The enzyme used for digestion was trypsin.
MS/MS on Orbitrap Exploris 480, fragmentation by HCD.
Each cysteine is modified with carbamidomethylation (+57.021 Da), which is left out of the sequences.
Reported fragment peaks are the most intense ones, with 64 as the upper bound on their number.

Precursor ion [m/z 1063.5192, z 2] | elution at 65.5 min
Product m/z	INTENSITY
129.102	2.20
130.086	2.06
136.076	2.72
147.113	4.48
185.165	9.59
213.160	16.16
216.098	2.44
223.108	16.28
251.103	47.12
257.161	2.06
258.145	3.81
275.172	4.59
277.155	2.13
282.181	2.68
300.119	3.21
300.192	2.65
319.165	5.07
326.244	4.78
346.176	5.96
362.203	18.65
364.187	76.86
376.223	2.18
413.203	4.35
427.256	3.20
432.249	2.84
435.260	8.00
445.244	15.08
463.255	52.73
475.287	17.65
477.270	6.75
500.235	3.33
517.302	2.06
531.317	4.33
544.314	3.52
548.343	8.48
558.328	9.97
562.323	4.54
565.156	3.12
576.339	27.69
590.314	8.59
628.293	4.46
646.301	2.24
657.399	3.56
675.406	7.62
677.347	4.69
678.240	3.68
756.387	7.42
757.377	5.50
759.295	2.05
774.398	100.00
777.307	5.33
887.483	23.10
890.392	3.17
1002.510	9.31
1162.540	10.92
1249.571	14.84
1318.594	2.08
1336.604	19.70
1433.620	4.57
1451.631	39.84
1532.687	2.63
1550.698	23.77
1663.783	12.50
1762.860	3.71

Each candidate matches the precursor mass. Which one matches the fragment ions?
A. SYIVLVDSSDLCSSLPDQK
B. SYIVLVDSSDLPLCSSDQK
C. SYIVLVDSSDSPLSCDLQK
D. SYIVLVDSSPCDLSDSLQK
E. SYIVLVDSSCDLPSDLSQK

Answer: E
Matched b and y ions by option: 15 for A, 14 for B, 14 for C, 17 for D and 21 for E.

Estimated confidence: 0.99
Assignments: y1-18 (129.10), y1-17 (130.09), immonium Y (136.08), y1 (147.11), internal IV-28 (185.17), internal IV (213.16), internal SQ (216.10), a2 (223.11), b2 (251.10), y2-18 (257.16), y2-17 (258.15), y2 (275.17), internal YI (277.16), internal PSD (300.12), internal IVL (326.24), b3-18 (346.18), y3 (362.20), b3 (364.19), internal YIV (376.22), internal DLPS (413.20), internal VLVD (427.26), a4 (435.26), b4-18 (445.24), b4 (463.26), y4 (475.29), internal PSDLS (500.24), a5 (548.34), b5-18 (558.33), b5 (576.34), y5 (590.31), internal PSDLSQ (628.29), b6-18 (657.40), b6 (675.41), y6 (677.35), y7-18 (756.39), y7-17 (757.38), y7 (774.40), y8 (887.48), y9 (1002.51), y10 (1162.54), y11 (1249.57), y12-18 (1318.59), y12 (1336.60), y13-18 (1433.62), y13 (1451.63), y14-18 (1532.69), y14 (1550.70), y15 (1663.78), y16 (1762.86)